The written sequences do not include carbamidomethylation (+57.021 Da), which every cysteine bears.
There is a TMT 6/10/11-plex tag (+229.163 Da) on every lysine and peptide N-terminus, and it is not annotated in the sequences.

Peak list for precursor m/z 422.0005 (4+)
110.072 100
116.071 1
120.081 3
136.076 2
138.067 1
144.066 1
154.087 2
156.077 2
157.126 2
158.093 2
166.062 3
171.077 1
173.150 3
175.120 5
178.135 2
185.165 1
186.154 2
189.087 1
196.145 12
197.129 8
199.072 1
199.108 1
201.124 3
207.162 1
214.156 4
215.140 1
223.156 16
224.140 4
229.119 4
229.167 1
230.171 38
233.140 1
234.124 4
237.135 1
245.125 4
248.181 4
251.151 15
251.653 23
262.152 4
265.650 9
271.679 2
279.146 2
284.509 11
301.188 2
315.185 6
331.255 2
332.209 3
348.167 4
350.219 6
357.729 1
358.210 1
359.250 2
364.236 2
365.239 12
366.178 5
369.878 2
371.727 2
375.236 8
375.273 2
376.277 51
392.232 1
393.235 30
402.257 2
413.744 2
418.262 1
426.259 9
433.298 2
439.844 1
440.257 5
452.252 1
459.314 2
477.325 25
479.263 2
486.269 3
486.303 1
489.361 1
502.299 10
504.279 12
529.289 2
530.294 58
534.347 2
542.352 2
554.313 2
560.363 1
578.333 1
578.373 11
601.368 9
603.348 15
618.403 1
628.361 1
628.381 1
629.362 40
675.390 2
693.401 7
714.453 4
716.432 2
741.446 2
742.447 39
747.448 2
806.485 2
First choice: YHVLHIN[+0.9840]TTK
Conf.: 0.99
Formula: C72[13C]8H127N17[15N]2O20; Calculated mass: 1683.9714 Da; Mass error: +0.9 ppm; Bonds covered: 9 of 9; Neutral mass: 1683.973 Da
Fragment annotation: imm. H 110.072 | imm. Y 136.076 | int. IN[+0.9840]-CO 201.124 | int. LH-CO 223.156 | int. IN[+0.9840] 229.119 | cleaved tag 230.171 | int. HV 237.135 | int. LH 251.151 | b2^2 265.650 | b3^2 315.185 | int. HVL 350.219 | y1-NH3 359.250 | int. LHI 364.236 | a1 365.239 | int. HIN[+0.9840] 366.178 | b7^3 369.878 | b4^2 371.727 | y1 376.277 | b1 393.235 | b5^2 440.257 | y2-H2O 459.314 | y2 477.325 | int. LHIN[+0.9840] 479.263 | a2 502.299 | b2 530.294 | b7^2 554.313 | y3-H2O 560.363 | y3 578.373 | a3 601.368 | b3 629.362 | y4-H2O 675.390 | y4 693.401 | a4 714.453 | b4 742.447 | y5 806.485

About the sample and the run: This one is from Mus musculus. Experimental condition: strain: C57BL/6J; material: pancreatic islets.